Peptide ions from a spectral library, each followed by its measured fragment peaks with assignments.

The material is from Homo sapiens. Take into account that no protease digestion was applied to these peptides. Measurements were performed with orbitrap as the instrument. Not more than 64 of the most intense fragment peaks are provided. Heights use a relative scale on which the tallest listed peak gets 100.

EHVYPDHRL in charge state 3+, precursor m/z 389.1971
84.0452: 7 "E-H2O immonium"
84.0816: 2
86.0969: 20 "L/I immonium"
88.0400: 3 "D immonium"
102.0552: 7 "a1"
110.0716: 48 "H immonium"
112.0873: 2 "R-NH3 immonium"
120.0814: 1
129.1024: 9
136.0760: 74 "Y immonium"
138.0670: 3
140.0709: 1
156.0773: 1
166.0618: 7
175.1204: 2
176.0823: 10
194.0920: 2
204.0768: 5
209.1403: 6 "int. HV-CO"
213.0870: 9 "int. PD"
213.1351: 12 "y3 2+"
220.4322: 3
221.1038: 47
223.0638: 2
233.1267: 1
235.1446: 32 "int. VY-CO"
237.1346: 7 "int. HV"
239.1137: 3 "a2"
242.1213: 1
249.0985: 71 "b2-H2O"
250.0797: 2
253.1301: 2
262.6322: 3
263.1382: 5 "int. VY"
267.1088: 27 "b2"
271.1752: 1 "y2-NH3"
277.1415: 4
288.2039: 14 "y2"
294.1683: 5 "int. HR"
312.1784: 16
319.1747: 22 "y5 2+"
320.1718: 2
348.1672: 40 "b3-H2O"
366.1777: 26 "b3"
382.1875: 5
408.2362: 3 "y3-NH3"
425.2619: 100 "y3"
427.2040: 2
428.1935: 2
483.2371: 6
506.2462: 3 "int. PDHR"
511.2313: 14 "b4-H2O"
522.2819: 2 "y4-H2O"
524.2583: 6
529.2444: 8 "b4"
540.2896: 28 "y4"
619.3344: 16 "y5-H2O"
620.3214: 3 "y5-NH3"
637.3419: 48 "y5"
673.0541: 1
687.3194: 1
799.3879: 14
800.4065: 4 "y6"
1165.5737: 26 "p"
Estimated confidence: 0.99

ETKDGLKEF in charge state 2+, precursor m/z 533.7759
74.0601: 3 "T immonium"
84.0454: 8 "E-H2O immonium"
84.0817: 35 "K-NH3 immonium"
86.0973: 12 "L/I immonium"
102.0554: 14 "a1"
110.0717: 5
120.0813: 23 "F immonium"
129.1027: 100
136.0764: 4
140.0713: 4
155.0821: 2
158.0809: 2
166.0865: 30 "y1"
182.0817: 3
185.0927: 6
187.1082: 5
195.1130: 10
201.1238: 3
203.1031: 6 "a2"
212.1393: 2 "int. TK-H2O"
213.0874: 4 "b2-H2O"
230.1501: 4 "int. TK"
231.1154: 9
240.1347: 3 "int. KE-H2O"
244.1301: 3 "int. KD"
258.1451: 2 "int. KE"
277.1189: 41 "y2-H2O"
284.1603: 3
286.1401: 3 "int. DGL"
295.1315: 2 "y2"
320.1611: 4
410.2326: 2
414.2337: 7 "int. KDGL"
423.2251: 11 "y3"
428.2499: 5 "int. GLKE"
433.2240: 4
438.2002: 2
451.2386: 2 "b8 2+"
456.2095: 14 "b4-H2O"
513.2322: 3 "b5-H2O"
525.2712: 5 "p-NH3 2+"
542.3297: 2
543.2767: 7
572.2539: 2
593.3289: 5 "y5"
598.3194: 10
605.3041: 3
608.3073: 7
626.3129: 12 "b6-H2O"
643.3444: 2
644.3300: 5 "b6"
648.3167: 2
653.3621: 2
669.2972: 2
708.3540: 9 "y6"
709.3668: 2
754.4101: 6 "b7-H2O"
818.4435: 2 "y7-H2O"
836.4514: 6 "y7"
837.4444: 2
865.4386: 2
883.4564: 19 "b8-H2O"
1048.5315: 17
1065.5562: 3
Estimated confidence: 0.99

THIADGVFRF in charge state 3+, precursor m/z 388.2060
83.3695: 1
84.0448: 3
86.0973: 21 "L/I immonium"
88.0396: 5 "D immonium"
89.0603: 2
100.0760: 67
102.0553: 1
110.0718: 8 "H immonium"
111.0440: 2
113.0603: 58
120.0813: 36 "F immonium"
129.0546: 3
129.1023: 7
132.1019: 2
133.0861: 4
136.0755: 5
142.0862: 6
147.0656: 9
160.0973: 28
163.5025: 1
166.0611: 2
167.0916: 2
175.1177: 2
183.1127: 7
195.0882: 3
201.1237: 2
220.3257: 2
220.3488: 2
223.0641: 1
226.1184: 3
239.1148: 29 "b2"
251.1510: 2 "int. HI"
262.0572: 1
274.1524: 3
287.1512: 13
299.0638: 3
304.1765: 10 "y2-H2O"
305.1614: 3 "y2-NH3"
322.1875: 45 "y2"
324.6788: 6
331.1639: 5
335.1470: 2
352.1978: 14 "b3"
355.0708: 3
371.2262: 2
410.2471: 3
423.2351: 3 "b4"
458.2306: 2
469.2565: 100 "y3"
482.2003: 3
520.2519: 2 "b5-H2O"
522.2301: 2
538.2707: 2 "b5"
567.2890: 4 "a6"
568.3199: 3 "y4"
577.2761: 4 "b6-H2O"
595.2816: 17 "b6"
625.3513: 4 "y5"
693.4449: 2
Estimated confidence: 0.99

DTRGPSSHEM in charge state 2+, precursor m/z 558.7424
84.0448: 5 "E-H2O immonium"
84.0816: 8
86.0974: 2
91.0548: 18
102.0556: 10 "E immonium"
104.0534: 4 "M immonium"
110.0718: 100 "H immonium"
115.0864: 2
117.0547: 2
129.1026: 16
136.0751: 2
145.4884: 2
150.0582: 7 "y1"
167.0815: 5
173.0923: 2
189.0876: 2 "a2"
197.1039: 3 "int. SH-CO"
204.0491: 7
212.1031: 11
213.0872: 6
215.0836: 2
217.0814: 3 "b2"
219.3665: 2
225.0986: 2 "int. SH"
229.1032: 1
239.1127: 3 "int. HE-CO"
243.0805: 3
244.1023: 3
249.0961: 1 "int. HE-H2O"
261.0905: 34 "y2-H2O"
267.1093: 7 "int. HE"
279.1013: 3 "y2"
304.3443: 1
313.1492: 8
314.1346: 6
331.1612: 25
348.1829: 6
373.1830: 5 "b3"
387.0399: 3
396.6904: 7
398.1122: 7
410.6886: 7 "b8-H2O 2+"
416.1600: 4 "y3"
470.2156: 6
484.7177: 2
493.2201: 5
501.7285: 1
540.3226: 2
549.7358: 2 "p-H2O 2+"
568.2805: 2
586.2927: 11 "a6"
614.2900: 8 "b6"
631.3169: 2
673.3199: 6
683.3119: 19 "b7-H2O"
701.3221: 61 "b7"
723.3527: 8
744.2970: 3 "y7"
810.3834: 55 "a8"
838.3777: 54 "b8"
852.3929: 12
967.4282: 24 "b9"
985.4301: 2
1001.4443: 25 "y9"
Estimated confidence: 0.99

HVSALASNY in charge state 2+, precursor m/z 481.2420
72.0817: 22 "V immonium"
84.0448: 4
86.0970: 94 "L/I immonium"
87.0561: 34 "N immonium"
110.0718: 44 "H immonium"
120.0811: 4
129.1027: 6
132.1023: 25
136.0758: 95 "Y immonium"
138.0554: 14
141.0661: 6 "int. SA-H2O"
159.0767: 6 "int. SA"
159.1131: 8 "int. VS-CO"
165.0547: 28
182.0818: 52 "y1"
187.1082: 6 "int. VS"
197.1041: 7
202.0532: 7
202.0819: 17 "int. SN"
208.0720: 9
209.1401: 25 "a2"
215.1392: 17
216.0661: 4
219.0800: 17
225.0987: 59
233.1329: 7
237.0874: 9
237.1344: 53 "b2"
256.0928: 3
261.0875: 5
261.1269: 4
262.0708: 11
279.0977: 13 "y2-NH3"
279.1378: 25
286.1765: 12
296.1250: 10 "y2"
306.1557: 4 "b3-H2O"
312.1302: 7
320.1238: 41
324.1671: 7 "b3"
350.1758: 8
366.1308: 11 "y3-NH3"
377.1932: 15 "b4-H2O"
395.2041: 45 "b4"
441.1735: 7
490.2784: 4 "b5-H2O"
494.1996: 5
508.2882: 100 "b5"
512.2096: 44
551.3334: 11 "a6"
561.3130: 4 "b6-H2O"
579.3257: 57 "b6"
583.2587: 8
593.2678: 12
611.2791: 63
648.3466: 24 "b7-H2O"
654.3237: 3
664.3076: 11
665.3009: 4
666.3546: 10 "b7"
672.3585: 9
682.3184: 78
780.4060: 4 "b8"
781.3884: 11
Estimated confidence: 0.99